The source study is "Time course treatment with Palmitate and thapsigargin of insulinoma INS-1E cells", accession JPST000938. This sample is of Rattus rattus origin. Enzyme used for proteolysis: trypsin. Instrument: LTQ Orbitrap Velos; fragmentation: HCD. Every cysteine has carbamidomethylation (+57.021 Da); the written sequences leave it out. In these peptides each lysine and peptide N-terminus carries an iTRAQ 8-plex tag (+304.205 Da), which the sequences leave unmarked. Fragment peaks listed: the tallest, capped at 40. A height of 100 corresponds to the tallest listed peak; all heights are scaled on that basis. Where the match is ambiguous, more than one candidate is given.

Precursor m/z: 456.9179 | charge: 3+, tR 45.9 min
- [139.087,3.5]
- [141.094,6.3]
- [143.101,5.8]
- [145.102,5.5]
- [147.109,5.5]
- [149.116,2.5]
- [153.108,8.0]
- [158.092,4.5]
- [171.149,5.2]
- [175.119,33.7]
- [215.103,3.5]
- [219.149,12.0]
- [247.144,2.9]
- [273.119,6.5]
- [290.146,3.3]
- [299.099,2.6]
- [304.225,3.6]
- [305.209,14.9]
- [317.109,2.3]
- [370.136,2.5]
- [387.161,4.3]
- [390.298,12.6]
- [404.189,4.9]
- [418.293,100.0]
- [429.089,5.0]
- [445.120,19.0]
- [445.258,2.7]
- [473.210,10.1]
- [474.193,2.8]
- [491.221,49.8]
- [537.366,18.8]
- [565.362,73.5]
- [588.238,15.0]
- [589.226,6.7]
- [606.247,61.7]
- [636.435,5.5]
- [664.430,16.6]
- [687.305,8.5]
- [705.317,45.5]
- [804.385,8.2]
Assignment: IFTNPTTDR, probability 99%
Modified residues: only the fixed ones
Calculated monoisotopic mass: 1367.7352 Da
Error: -2.4 ppm
Matched intensity: 46%
Bonds covered: 4 of 8
Precursor neutral mass: 1367.732 Da
Peak identities: [(158.092, "y_1-NH3"), (175.119, "y_1"), (273.119, "y_2-NH3"), (290.146, "y_2"), (305.209, "tag ion"), (390.298, "a_1"), (418.293, "b_1"), (537.366, "a_2"), (565.362, "b_2"), (804.385, "y_7")]